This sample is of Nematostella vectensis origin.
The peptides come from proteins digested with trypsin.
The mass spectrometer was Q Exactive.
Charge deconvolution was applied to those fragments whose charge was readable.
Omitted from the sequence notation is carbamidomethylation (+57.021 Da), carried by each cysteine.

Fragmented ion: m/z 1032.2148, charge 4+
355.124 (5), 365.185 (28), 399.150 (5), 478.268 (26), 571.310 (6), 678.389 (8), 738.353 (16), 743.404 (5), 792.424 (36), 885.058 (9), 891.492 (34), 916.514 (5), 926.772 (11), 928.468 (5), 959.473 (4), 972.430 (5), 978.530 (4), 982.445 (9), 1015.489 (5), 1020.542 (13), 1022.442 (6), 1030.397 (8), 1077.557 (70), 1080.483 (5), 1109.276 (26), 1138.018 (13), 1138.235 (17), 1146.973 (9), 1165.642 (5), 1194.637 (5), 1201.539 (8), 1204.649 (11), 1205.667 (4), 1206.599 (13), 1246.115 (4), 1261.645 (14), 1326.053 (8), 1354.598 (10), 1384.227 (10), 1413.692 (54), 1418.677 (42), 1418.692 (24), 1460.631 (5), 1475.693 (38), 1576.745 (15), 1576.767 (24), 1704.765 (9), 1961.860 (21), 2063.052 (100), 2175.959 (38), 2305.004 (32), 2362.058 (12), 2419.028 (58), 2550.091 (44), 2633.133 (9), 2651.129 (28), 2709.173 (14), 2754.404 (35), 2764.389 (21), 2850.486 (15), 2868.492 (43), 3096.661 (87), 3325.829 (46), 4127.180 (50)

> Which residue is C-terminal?
Lysine, i.e. K.

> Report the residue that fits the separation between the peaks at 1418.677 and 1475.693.
The interval measures 57.016 and matches glycine (G), residue mass 57.021.

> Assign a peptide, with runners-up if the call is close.
KVDIDELDENRFDDEQVDEGGMTGPDEGEVNSLLMSK
Confidence: 99%

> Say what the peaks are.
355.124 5 ?
365.185 28 y3
399.150 5 internal-GPDE
478.268 26 y4
571.310 6 b5
678.389 8 y6
738.353 16 y14++
743.404 5 ?
792.424 36 y7
885.058 9 ?
891.492 34 y8
916.514 5 ?
926.772 11 ?
928.468 5 b8
959.473 4 ?
972.430 5 b16-H2O++
978.530 4 ?
982.445 9 ?
1015.489 5 ?
1020.542 13 y9
1022.442 6 b17-NH3++
1030.397 8 ?
1077.557 70 y10
1080.483 5 ?
1109.276 26 ?
1138.018 13 y22-H2O++
1138.235 17 ?
1146.973 9 ?
1165.642 5 ?
1194.637 5 ?
1201.539 8 ?
1204.649 11 ?
1205.667 4 ?
1206.599 13 y11
1246.115 4 ?
1261.645 14 ?
1326.053 8 b23++
1354.598 10 b24++
1384.227 10 ?
1413.692 54 ?
1418.677 42 y13
1418.692 24 ?
1460.631 5 b26++
1475.693 38 y14
1576.745 15 y15
1576.767 24 ?
1704.765 9 b14
1961.860 21 b16
2063.052 100 ?
2175.959 38 b18
2305.004 32 b19
2362.058 12 b20
2419.028 58 b21
2550.091 44 b22
2633.133 9 b23-H2O
2651.129 28 b23
2709.173 14 ?
2754.404 35 ?
2764.389 21 ?
2850.486 15 ?
2868.492 43 ?
3096.661 87 ?
3325.829 46 ?
4127.180 50 ?

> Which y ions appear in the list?
y3, y4, y6, y7, y8, y9, y10, y11, y13, y14 and y15.